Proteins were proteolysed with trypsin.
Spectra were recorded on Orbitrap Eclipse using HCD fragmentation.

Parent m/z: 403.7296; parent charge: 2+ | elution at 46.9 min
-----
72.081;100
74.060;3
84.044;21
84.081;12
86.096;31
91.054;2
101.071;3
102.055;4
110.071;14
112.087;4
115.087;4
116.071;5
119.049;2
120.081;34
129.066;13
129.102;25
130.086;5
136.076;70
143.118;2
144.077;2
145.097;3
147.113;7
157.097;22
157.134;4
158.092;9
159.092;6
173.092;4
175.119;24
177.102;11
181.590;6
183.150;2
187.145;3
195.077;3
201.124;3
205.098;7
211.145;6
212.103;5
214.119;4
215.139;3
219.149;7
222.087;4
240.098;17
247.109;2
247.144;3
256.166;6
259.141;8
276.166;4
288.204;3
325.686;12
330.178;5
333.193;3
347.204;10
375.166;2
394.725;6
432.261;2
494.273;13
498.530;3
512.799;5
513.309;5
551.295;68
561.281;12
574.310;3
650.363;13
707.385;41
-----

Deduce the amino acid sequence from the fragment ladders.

For the precursor at m/z 403.7296 in charge state 2+, the neutral mass is 805.445 Da.

The y ladder begins at 19.018 (water plus a proton) and is read from the C-terminus:
y1 175.119: +156.101 = R
y2 276.166: +101.047 = T
y3 347.204: +71.038 = A
y4 494.273: +147.069 = F
y5 551.295: +57.022 = G
y6 650.363: +99.068 = V
y7 707.385: +57.022 = G
From: last y ion; to: whole peptide (MH+); difference: 99.07 = V

The b series goes from the N-terminus, and its starting value is a proton (1.007):
b(n) 157.097: +156.090 = a gap consistent with R, or G + V
b(n) 256.166: +99.069 = V

The peptide that matches is VGVGFATR, with a calculated mass of 805.445 Da.

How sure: 99%
Fragment assignments: imm V = 72.081, imm T = 74.060, imm R-NH3 = 112.087, imm F = 120.081, a2 = 129.102, int. AT-CO = 145.097, b2 = 157.097, y1-NH3 = 158.092, int. AT = 173.092, y1 = 175.119, int. GF-CO = 177.102, int. GF = 205.098, int. GVG = 214.119, b3 = 256.166, y2-NH3 = 259.141, y2 = 276.166, y6^2 = 325.686, y3-NH3 = 330.178, y3 = 347.204, p-H2O^2 = 394.725, y4 = 494.273, y5 = 551.295, y6 = 650.363, y7 = 707.385